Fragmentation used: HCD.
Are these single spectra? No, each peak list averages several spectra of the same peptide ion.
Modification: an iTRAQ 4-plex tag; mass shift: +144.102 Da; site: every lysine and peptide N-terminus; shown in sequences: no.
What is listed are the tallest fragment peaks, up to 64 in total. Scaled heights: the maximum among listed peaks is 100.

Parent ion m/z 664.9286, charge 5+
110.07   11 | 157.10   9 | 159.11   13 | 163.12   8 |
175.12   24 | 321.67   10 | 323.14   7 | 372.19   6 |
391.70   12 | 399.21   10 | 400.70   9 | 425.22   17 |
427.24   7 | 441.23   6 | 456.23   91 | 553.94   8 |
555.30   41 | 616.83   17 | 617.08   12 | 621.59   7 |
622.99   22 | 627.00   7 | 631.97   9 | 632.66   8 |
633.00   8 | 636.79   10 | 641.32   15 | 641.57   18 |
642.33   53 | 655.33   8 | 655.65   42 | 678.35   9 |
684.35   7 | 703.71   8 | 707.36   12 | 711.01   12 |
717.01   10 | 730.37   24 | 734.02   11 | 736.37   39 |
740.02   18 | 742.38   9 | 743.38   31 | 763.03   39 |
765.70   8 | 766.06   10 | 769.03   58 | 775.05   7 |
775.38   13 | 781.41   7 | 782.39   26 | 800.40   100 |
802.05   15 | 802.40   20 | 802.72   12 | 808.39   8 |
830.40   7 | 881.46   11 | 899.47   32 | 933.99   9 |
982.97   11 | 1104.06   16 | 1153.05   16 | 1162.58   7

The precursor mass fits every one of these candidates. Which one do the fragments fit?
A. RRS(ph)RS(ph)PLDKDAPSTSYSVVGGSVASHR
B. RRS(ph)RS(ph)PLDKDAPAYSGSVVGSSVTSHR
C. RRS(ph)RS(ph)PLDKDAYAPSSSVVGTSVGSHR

Candidate C.

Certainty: 99%
Identified fragments: 110.07 = H immonium, 157.10 = internal VG, 175.12 = y1, 321.67 = y6²⁺, 372.19 = y7²⁺, 391.70 = y8-H2O²⁺, 399.21 = y3, 400.70 = y8²⁺, 425.22 = b5-H3PO4²⁺, 441.23 = y9-H2O²⁺, 456.23 = y4, 553.94 = b10³⁺, 555.30 = y5, 631.97 = b12³⁺, 636.79 = b8²⁺, 642.33 = y6, 655.65 = b13³⁺, 717.01 = b15³⁺, 743.38 = y7, 781.41 = b10-H3PO4²⁺, 782.39 = y8-H2O, 800.40 = y8, 830.40 = b10²⁺, 881.46 = y9-H2O, 899.47 = y9, 933.99 = b13-H3PO4²⁺, 982.97 = b13²⁺, 1153.05 = b17-H2O²⁺